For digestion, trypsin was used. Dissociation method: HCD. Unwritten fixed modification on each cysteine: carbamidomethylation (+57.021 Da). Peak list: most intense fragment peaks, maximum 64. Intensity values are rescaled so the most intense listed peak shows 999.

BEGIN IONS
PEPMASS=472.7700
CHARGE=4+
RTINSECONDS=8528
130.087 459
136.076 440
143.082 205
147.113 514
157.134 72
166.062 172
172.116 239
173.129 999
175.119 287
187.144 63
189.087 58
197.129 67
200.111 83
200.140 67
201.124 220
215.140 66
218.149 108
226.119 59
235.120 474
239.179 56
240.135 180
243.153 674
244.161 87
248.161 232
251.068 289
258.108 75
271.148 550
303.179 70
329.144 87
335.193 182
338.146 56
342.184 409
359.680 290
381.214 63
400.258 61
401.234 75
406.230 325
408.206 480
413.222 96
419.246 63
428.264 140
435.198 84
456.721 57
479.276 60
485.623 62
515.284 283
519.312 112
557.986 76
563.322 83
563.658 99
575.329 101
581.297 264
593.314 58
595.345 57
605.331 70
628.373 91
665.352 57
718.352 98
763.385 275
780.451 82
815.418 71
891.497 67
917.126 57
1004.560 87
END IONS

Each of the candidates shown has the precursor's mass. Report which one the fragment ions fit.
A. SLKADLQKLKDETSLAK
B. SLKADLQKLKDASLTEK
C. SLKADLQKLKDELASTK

C, sequence SLKADLQKLKDELASTK. Ion types: b and y; matched: 10 for A, 8 for B and 12 for C.

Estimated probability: 0.90
Labelled peaks:
- 130.087: y1-NH3
- 147.113: y1
- 173.129: a2
- 201.124: b2
- 248.161: y2
- 335.193: y3
- 400.258: b4
- 406.230: y4
- 515.284: b5
- 519.312: y5
- 563.322: y15+++
- 563.658: y15+++ isotope
- 628.373: b6
- 763.385: y7
- 1004.560: y9